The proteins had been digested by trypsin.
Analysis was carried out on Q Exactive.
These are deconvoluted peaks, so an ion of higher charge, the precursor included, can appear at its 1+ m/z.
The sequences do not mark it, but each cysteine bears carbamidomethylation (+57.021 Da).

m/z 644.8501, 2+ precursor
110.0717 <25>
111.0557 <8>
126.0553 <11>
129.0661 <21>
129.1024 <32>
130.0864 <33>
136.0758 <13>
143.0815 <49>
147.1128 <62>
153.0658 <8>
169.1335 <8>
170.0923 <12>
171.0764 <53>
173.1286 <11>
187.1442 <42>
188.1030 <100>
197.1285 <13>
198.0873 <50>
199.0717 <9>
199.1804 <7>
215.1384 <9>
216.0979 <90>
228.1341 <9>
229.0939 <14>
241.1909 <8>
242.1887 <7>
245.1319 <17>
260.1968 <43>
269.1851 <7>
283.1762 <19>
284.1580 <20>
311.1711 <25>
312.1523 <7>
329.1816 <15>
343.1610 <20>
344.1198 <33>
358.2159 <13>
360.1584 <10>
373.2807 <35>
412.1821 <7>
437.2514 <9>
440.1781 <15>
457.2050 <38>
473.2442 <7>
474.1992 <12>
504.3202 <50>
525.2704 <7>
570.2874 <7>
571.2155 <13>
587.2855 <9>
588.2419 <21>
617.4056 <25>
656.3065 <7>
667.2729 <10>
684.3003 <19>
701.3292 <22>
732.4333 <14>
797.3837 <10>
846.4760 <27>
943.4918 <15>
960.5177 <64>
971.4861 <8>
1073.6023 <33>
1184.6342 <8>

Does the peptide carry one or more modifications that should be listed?
No, nothing to report.

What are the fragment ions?
m/z 129.10: y1-H2O
m/z 130.09: y1-NH3
m/z 147.11: y1
m/z 187.14: internal-TL-CO
m/z 188.10: a2
m/z 197.13: internal-TL-H2O
m/z 198.09: b2-H2O
m/z 199.07: b2-NH3
m/z 215.14: internal-TL
m/z 216.10: b2
m/z 228.13: internal-LN
m/z 229.09: internal-NN
m/z 242.19: y2-H2O
m/z 245.13: internal-IM
m/z 260.20: y2
m/z 311.17: b3-H2O
m/z 312.15: b3-NH3
m/z 329.18: b3
m/z 343.16: internal-NDI
m/z 344.12: internal-NND
m/z 358.22: internal-IML
m/z 360.16: internal-DIM
m/z 373.28: y3
m/z 457.21: internal-LNND
m/z 473.24: internal-DIML
m/z 474.20: internal-NDIM
m/z 504.32: y4
m/z 617.41: y5
m/z 732.43: y6
m/z 846.48: y7
m/z 943.49: y8-NH3
m/z 960.52: y8
m/z 1073.60: y9

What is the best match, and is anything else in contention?
NTLNNDIMLIK [0.99]

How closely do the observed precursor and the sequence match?
That is an error of 0.0 ppm, since the calculated m/z is 644.8501.

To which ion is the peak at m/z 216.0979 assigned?
The peak at m/z 216.0979 is b2: the first 2 residues (NT), charge 1+.

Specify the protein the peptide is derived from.
Serine protease 1 (PRSS1, P00760, Bos taurus), residues 102 to 112.